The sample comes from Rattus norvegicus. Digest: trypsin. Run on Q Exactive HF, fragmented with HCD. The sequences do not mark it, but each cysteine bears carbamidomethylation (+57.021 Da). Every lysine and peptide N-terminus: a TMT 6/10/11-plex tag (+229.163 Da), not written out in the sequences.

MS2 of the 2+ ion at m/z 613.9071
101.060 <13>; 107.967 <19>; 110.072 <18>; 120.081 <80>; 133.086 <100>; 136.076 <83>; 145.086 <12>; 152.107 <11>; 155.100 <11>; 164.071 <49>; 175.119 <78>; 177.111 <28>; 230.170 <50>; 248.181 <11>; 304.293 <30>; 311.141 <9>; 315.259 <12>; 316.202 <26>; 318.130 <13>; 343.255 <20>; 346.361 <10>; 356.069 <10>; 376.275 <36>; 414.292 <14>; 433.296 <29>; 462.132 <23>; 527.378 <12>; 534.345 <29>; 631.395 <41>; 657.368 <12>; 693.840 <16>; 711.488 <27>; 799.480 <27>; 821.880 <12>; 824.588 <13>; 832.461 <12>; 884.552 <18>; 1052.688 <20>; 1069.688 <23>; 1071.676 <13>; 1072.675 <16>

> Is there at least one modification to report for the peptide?
None to report.

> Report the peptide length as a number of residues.
The peptide is 9 residues long.

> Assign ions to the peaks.
mz,ion
175.119,y1
884.552,y8
343.255,b1
414.292,b2
527.378,b3
711.488,b5
824.588,b6
1052.688,b8
315.259,a1
230.170,cleaved tag

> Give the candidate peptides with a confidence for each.
LALLALLDR, 0.98

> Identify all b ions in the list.
b1, b2, b3, b5, b6 and b8.

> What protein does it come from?
Pecanex-like protein (Pcnx3, D3ZSQ1), residues 791 to 799 (other genes whose proteins hold it: 1).